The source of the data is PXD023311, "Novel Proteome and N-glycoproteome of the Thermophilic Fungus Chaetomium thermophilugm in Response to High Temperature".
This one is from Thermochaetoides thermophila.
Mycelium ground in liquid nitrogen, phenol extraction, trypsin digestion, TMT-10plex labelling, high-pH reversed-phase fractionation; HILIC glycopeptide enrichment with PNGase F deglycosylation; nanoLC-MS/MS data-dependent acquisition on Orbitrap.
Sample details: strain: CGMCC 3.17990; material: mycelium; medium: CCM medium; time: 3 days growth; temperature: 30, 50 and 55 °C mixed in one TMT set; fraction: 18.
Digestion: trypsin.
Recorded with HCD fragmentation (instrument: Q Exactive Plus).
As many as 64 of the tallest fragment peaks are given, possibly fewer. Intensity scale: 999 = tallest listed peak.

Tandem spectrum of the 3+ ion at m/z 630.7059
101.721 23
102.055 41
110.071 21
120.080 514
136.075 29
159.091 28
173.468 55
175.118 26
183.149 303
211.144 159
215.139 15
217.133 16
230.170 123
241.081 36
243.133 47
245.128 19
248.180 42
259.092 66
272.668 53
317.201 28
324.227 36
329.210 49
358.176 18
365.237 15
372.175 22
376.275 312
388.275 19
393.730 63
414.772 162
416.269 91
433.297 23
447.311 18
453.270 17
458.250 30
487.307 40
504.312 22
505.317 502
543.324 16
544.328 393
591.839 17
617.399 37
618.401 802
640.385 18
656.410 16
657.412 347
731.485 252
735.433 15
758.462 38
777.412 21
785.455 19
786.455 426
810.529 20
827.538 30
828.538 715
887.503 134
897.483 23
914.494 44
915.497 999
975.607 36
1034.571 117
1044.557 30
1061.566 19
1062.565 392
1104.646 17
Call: [+229.1629]-SVQLEEFPILEK[+229.1629] (0.99)
Calculated monoisotopic mass: 1889.0916 Da | Precursor mass error: +2.3 ppm | Bond coverage: 11 of 11 | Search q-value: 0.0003 | Protein's organism: Chaetomium thermophilum
Labelled peaks:
- 376.275: y1 +K[+229.1629]
- 505.317: y2 +E
- 618.401: y3 +L
- 731.485: y4 +I
- 828.538: y5 +P
- 414.772: y5²⁺
- 975.607: y6 +F
- 1104.646: y7 +E
- 317.201: b1 +[+229.1629]-S
- 416.269: b2 +V
- 544.328: b3 +Q
- 657.412: b4 +L
- 786.455: b5 +E
- 915.497: b6 +E
- 1062.565: b7 +F
- 487.307: y2-H2O
- 810.529: y5-H2O
- 640.385: b4-NH3
- 897.483: b6-H2O
- 1044.557: b7-H2O
- 388.275: a2
- 758.462: a5
- 887.503: a6
- 1034.571: a7
- 183.149: internal PI-CO
- 211.144: internal PI
- 215.139: internal LE-CO
- 217.133: internal FP-CO
- 241.081: internal EE-H2O
- 243.133: internal LE
- 245.128: internal FP
- 259.092: internal EE
- 324.227: internal PIL
- 372.175: internal LEE
- 453.270: internal PILE
- 102.055: immonium E
- 120.080: immonium F
- 230.170: whole tag